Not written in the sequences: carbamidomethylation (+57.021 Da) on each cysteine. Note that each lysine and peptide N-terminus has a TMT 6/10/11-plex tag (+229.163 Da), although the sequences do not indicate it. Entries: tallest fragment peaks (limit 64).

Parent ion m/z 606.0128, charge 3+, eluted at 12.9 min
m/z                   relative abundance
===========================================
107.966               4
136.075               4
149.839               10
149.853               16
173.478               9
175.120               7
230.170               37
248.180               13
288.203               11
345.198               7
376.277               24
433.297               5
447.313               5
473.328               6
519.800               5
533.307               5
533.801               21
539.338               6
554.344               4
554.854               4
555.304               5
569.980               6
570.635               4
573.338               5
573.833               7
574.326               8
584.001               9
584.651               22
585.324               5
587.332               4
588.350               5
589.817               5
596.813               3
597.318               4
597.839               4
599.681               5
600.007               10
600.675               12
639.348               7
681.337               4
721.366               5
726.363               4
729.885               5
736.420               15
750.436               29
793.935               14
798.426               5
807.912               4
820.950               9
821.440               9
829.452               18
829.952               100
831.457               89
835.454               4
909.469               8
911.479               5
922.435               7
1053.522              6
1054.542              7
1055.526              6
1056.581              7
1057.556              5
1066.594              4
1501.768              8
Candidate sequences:
1. DGSGYKPNYK | 0.99
Calculated mass: 1815.0135 Da; Mass error: +1.7 ppm; Explained intensity: 23%; Cleavages seen: 4 of 9; Source protein: Protein kinase domain-containing protein (CHLRE_07g325754v5, A0A2K3DJG7); Position in protein: 1207-1216; Neutral mass: 1815.017 Da; Residues whose order the peaks leave open: G2-K6, P7-N8
Annotated peaks:
imm Y: 136.075
cleaved tag: 230.170
b1: 345.198
y1: 376.277
b6^2+: 533.801
y2: 539.338
precursor-H2O^3+: 600.007
b8^2+: 639.348
y9^2+: 736.420
y4: 750.436
b6: 1066.594

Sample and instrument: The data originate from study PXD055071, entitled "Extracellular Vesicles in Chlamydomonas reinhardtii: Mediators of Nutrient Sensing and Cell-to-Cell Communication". This one is from Chlamydomonas reinhardtii. Experimental condition: material: extracellular vesicles from culture medium. The digestion used trypsin. Instrument = Orbitrap Fusion; fragmentation = HCD.